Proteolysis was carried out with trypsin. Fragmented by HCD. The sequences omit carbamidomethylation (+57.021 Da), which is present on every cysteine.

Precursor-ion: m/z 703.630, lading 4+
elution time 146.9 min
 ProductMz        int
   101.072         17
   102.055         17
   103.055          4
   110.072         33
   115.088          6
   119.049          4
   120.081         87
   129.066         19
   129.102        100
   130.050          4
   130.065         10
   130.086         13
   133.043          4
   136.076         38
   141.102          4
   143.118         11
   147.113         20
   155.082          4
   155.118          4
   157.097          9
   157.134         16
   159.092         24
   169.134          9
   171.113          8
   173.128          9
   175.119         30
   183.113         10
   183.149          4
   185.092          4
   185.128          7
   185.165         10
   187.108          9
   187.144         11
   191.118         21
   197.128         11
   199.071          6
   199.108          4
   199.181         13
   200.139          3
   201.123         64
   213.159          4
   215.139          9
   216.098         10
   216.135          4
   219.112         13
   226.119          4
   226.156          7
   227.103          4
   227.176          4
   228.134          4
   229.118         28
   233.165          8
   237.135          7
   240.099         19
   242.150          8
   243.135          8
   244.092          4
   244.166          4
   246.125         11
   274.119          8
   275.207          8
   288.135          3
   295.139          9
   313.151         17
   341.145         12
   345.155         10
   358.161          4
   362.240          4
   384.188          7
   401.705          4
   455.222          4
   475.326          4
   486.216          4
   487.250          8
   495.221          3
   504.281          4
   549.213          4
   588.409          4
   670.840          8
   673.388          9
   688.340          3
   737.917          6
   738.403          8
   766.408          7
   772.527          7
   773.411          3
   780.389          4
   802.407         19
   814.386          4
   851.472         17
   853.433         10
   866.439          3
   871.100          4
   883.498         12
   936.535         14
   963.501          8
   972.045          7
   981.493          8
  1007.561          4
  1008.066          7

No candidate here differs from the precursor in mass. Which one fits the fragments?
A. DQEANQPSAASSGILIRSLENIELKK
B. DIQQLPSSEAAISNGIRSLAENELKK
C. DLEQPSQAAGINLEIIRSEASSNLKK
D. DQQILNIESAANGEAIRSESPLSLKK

The answer is C. Matched b and y ions stand at 3 for A, 4 for B, 13 for C and 5 for D.

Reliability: 99%
What each peak is: [(101.072, "imm(Q)"), (102.055, "imm(E)"), (129.102, "y1-H2O"), (130.086, "y1-NH3"), (147.113, "y1"), (197.128, "y5³⁺"), (201.123, "a2"), (229.118, "b2"), (275.207, "y2"), (358.161, "b3"), (486.216, "b4"), (673.388, "y12²⁺"), (737.917, "y13²⁺"), (851.472, "y15²⁺"), (936.535, "y17²⁺"), (963.501, "y9"), (972.045, "y18²⁺"), (1007.561, "y19²⁺"), (1008.066, "y19²⁺ M+1")]